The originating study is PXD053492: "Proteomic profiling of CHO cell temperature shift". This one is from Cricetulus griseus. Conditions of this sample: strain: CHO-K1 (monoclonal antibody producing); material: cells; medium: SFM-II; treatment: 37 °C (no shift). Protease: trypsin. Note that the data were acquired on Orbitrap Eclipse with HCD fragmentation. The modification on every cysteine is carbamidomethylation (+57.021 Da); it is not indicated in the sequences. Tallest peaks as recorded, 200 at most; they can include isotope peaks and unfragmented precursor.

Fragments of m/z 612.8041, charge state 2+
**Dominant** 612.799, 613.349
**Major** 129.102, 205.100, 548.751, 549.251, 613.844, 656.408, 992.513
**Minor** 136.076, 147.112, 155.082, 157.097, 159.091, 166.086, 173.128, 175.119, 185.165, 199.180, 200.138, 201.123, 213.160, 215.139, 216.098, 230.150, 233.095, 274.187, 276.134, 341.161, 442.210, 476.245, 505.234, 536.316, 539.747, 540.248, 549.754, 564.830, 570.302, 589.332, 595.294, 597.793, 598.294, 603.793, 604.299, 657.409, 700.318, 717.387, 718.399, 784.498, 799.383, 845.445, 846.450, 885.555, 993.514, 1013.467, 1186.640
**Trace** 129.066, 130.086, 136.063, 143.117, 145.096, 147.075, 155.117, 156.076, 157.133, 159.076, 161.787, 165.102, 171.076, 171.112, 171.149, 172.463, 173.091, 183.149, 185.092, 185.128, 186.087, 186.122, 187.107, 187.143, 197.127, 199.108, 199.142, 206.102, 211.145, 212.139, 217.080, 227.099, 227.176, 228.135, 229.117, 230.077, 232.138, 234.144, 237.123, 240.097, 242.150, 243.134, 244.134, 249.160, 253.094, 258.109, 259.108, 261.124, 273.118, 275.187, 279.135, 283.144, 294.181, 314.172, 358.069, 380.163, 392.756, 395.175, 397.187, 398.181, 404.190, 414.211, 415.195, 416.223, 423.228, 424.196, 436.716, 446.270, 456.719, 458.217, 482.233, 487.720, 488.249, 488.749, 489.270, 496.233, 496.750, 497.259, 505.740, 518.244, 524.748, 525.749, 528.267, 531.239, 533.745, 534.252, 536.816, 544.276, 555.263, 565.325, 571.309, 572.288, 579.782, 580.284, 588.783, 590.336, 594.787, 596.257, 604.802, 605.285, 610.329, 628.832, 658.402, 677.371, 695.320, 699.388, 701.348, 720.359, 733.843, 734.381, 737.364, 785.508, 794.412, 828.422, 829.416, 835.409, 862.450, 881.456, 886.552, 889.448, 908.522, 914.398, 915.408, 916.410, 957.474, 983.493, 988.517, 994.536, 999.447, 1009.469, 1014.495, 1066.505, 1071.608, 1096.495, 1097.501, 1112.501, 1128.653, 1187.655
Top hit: TMFQQLSDVR (99%)
Modifications: none
Chemical formula: C52H85N15O17S
Precursor error: -2.6 ppm
Share of listed intensity explained: 19%
Precursor neutral mass: 1223.594 Da
What each peak is: y1 175.12; a2 205.10; a2 13C 206.10; b2 233.10; y2 274.19; b3 380.16; int(FQQ) 404.19; y7++ 423.23; y4 476.25; y8-NH3++ 488.25; y8-NH3++ 13C 488.75; y5 589.33; y5 13C 590.34; prec-H2O++ 603.79; prec-H2O++ 13C 604.30; prec-H2O++ 13C2 604.80; y6 717.39; y7-NH3 828.42; y7 845.45; y7 13C 846.45; y8 992.51; y8 13C 993.51